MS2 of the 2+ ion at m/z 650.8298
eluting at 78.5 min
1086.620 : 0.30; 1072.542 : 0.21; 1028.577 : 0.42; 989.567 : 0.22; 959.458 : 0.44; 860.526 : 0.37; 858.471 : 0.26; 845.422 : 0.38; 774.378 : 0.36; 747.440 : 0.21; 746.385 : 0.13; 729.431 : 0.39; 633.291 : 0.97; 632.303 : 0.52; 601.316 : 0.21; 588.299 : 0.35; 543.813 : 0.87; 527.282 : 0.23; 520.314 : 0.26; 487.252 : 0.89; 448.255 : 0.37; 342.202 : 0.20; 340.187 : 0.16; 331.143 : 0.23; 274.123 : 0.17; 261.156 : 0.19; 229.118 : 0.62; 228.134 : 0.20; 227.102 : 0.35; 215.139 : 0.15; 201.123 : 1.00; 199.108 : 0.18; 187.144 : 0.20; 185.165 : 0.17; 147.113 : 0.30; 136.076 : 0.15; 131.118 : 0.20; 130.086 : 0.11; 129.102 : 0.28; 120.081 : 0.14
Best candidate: DILNAWTPENK 0.99
Mods: none | Chemical formula: C58H89N15O19 | Calculated monoisotopic mass: 1299.6459 Da | Precursor error: -0.7 ppm | Explained intensity: 41% | Cleavages seen: 8 of 10 | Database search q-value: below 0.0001
Matched peaks: y1 147.113, y2 261.156, y4 487.252, y5 588.299, y6 774.378, y7 845.422, y8 959.458, y9 1072.542, b2 229.118, b3 342.202, b5 527.282, y1-H2O 129.102, y1-NH3 130.086, a2 201.123
Probably mixed in: LTPELVQPYLK, charge 2, m/z 650.88; its peaks: b2 215.139, y4 520.314, y6 747.440, y7 860.526, y8 989.567, y9 1086.620

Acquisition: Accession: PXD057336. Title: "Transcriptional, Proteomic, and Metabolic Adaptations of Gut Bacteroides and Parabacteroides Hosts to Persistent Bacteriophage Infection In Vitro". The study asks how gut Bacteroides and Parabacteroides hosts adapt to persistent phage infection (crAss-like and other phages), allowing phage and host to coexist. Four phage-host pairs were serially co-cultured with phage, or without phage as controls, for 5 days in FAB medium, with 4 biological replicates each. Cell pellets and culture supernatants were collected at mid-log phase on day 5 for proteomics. The digest was prepared with trypsin. Instrument used: Orbitrap Exploris 480. Fragmentation used: HCD.